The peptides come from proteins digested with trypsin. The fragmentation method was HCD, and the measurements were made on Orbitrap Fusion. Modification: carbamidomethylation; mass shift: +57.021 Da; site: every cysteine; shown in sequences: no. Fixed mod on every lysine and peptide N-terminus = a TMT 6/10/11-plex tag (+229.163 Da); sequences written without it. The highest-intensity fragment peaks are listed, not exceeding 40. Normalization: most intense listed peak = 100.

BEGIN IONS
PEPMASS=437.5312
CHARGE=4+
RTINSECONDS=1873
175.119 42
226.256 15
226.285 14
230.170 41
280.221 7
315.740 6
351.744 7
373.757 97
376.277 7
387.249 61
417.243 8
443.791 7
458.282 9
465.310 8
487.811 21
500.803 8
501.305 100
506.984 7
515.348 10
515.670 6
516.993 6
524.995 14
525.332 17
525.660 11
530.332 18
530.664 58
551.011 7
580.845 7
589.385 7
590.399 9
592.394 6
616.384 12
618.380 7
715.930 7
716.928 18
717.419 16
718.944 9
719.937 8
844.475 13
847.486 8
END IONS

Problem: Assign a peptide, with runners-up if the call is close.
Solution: KADIDLTKR
Est. probability: 0.98

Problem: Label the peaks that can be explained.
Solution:
501.305,b5++
373.757,y4++
387.249,b3++
175.119,y1
230.170,tag ion
487.811,y6++
515.348,y2-NH3
580.845,y8++
443.791,b4++

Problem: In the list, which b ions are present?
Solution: b3, b4 and b5.